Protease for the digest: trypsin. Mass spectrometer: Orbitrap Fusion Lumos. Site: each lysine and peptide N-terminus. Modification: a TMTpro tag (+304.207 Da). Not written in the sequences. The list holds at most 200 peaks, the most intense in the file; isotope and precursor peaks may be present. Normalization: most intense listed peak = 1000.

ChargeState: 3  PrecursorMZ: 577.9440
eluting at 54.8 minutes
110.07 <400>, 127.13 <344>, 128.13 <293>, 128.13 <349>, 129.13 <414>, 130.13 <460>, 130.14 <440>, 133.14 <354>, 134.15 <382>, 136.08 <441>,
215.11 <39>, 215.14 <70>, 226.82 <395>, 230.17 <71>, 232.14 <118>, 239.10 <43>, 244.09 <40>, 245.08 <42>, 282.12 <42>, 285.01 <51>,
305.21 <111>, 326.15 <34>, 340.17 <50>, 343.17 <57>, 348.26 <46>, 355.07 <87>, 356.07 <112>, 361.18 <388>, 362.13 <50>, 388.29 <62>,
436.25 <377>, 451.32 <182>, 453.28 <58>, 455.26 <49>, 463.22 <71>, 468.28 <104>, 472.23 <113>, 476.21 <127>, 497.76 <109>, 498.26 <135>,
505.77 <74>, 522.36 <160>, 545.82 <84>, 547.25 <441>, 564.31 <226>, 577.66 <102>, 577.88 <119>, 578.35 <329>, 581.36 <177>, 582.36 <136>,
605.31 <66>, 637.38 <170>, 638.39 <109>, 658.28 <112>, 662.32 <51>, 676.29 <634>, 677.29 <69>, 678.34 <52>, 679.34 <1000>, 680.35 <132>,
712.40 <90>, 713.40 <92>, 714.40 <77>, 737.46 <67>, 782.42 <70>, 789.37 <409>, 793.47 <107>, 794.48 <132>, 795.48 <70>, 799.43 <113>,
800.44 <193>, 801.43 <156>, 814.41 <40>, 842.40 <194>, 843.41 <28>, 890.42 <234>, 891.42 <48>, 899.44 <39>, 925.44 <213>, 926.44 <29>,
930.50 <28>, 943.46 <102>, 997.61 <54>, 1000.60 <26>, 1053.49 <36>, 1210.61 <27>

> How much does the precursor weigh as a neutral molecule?
Result 1730.810 Da; calc: (m/z − 1.00728) × 3.

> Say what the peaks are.
679.34,b3
676.29,y6
130.13,reporter ion
136.08,imm Y
547.25,y5
130.14,reporter ion
129.13,reporter ion
789.37,y7
361.18,y3
134.15,reporter ion
436.25,b1
133.14,reporter ion
128.13,reporter ion
127.13,reporter ion
128.13,reporter ion
890.42,y8
564.31,b2
925.44,b5-H2O
842.40,b4
680.35,b3 isotope
476.21,y4
232.14,y2
658.28,y6-H2O
305.21,tag ion
943.46,b5
215.14,int TL
677.29,y6 isotope
343.17,y3-H2O
662.32,b3-NH3
891.42,y8 isotope
245.08,int DE
244.09,int QD
814.41,a4
215.11,y2-NH3
1053.49,y9
926.44,b5-H2O isotope
843.41,b4 isotope

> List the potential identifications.
  MQDYTLEADEGR: near certain
Likely also present: YLMSHGVDAK [z=3] - y1 451.32, y2 522.36, b2 581.36, y3 637.38, b3 712.40, y5 793.47, b4 799.43